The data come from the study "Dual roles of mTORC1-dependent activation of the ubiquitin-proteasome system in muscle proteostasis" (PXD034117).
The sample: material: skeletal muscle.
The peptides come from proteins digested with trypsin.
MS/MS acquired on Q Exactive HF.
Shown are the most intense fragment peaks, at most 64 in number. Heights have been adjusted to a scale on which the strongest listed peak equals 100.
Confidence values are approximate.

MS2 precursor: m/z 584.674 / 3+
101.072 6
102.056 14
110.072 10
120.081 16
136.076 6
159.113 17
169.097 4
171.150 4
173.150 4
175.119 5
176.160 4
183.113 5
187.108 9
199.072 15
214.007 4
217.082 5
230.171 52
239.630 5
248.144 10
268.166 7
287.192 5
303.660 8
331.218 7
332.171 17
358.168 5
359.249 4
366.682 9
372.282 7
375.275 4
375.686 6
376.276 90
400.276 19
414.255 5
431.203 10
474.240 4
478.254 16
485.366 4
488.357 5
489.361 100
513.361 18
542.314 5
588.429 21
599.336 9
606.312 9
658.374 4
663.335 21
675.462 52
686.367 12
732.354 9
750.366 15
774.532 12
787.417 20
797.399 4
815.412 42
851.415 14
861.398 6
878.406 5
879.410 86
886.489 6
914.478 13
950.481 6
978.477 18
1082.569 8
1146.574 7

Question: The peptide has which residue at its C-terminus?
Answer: The residue is lysine (K).

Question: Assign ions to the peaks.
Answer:
376.28 → y1 +K[TMT6plex]
489.36 → y2 +L
588.43 → y3 +V
675.46 → y4 +S
774.53 → y5 +V
331.22 → b1 +[TMT6plex]-T
478.25 → b2 +M[Oxidation]
606.31 → b3 +Q
663.34 → b4 +G
750.37 → b5 +S
879.41 → b6 +E
978.48 → b7 +V
359.25 → y1-NH3
414.26 → b2-CH4SO
542.31 → b3-CH4SO
599.34 → b4-CH4SO
686.37 → b5-CH4SO
732.35 → b5-H2O
815.41 → b6-CH4SO
861.40 → b6-H2O
914.48 → b7-CH4SO
1146.57 → b9-H2O
851.42 → a6
950.48 → a7
159.11 → internal VS-CO
169.10 → internal VS-H2O
187.11 → internal VS
199.07 → internal SE-H2O
217.08 → internal SE
101.07 → immonium Q
102.06 → immonium E
230.17 → tag ion

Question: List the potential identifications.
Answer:
1. [TMT6plex]-TM[Oxidation]QGSEVVSVLK[TMT6plex]: 0.99

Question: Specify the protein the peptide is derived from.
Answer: Programmed cell death 6-interacting protein (Pdcd6ip, Q9WU78), residues 542 to 553.

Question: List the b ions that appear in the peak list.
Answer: b1, b2, b3, b4, b5, b6 and b7.

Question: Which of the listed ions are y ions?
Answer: y1, y2, y3, y4 and y5.

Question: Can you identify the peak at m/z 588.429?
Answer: That's y3 at m/z 588.429, in other words the last 3 residues (VLK), charge 1+.